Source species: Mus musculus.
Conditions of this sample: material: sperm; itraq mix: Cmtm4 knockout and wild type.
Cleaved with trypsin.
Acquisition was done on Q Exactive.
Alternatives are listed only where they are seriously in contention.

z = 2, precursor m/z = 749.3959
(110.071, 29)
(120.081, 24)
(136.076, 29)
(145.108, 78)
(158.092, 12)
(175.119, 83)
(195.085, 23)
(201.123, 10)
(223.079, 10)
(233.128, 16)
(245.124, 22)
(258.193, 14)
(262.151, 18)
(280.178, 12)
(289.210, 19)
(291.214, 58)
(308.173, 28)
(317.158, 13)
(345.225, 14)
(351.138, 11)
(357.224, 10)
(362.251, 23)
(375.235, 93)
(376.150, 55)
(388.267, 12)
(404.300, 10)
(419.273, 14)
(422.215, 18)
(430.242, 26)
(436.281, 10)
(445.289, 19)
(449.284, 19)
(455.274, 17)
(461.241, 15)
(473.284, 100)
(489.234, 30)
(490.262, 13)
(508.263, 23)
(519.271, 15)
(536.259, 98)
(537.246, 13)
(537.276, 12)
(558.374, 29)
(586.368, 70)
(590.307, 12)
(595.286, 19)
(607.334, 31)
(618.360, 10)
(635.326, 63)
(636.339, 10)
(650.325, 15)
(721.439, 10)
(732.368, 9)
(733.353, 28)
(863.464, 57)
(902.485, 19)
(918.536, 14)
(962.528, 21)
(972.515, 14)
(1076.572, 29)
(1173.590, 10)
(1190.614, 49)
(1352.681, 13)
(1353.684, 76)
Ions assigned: y1 +R 175.12 | y2 +S 262.15 | y3 +I 375.24 | y4 +D 490.26 | y7 +LPY 863.46 | y8 +V 962.53 | y9 +N 1076.57 | y10 +N 1190.61 | b1 +(itraq4)-Y 308.17 | b2 +N 422.22 | b3 +N 536.26 | b4 +V 635.33 | y1-NH3 158.09 | y2-NH3 245.12 | y3-H2O 357.22 | y6-H2O 732.37 | y6-NH3 733.35 | y10-NH3 1173.59 | a1 280.18 | a3 508.26 | a4 607.33 | internal IS 201.12 | internal PYD 376.15 | internal LPYD 489.23 | Y immonium 136.08 | whole tag 145.11
Call: (itraq4)-YNNVLPYDISR
How sure: 99%
Other candidates: nothing close
Modifications: an iTRAQ 4-plex tag on the N-terminus
Calculated mass: 1496.7745 Da
Explained intensity: 52%
Backbone bonds with an ion: 8 of 10
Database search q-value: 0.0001
Protein's organism: Mus musculus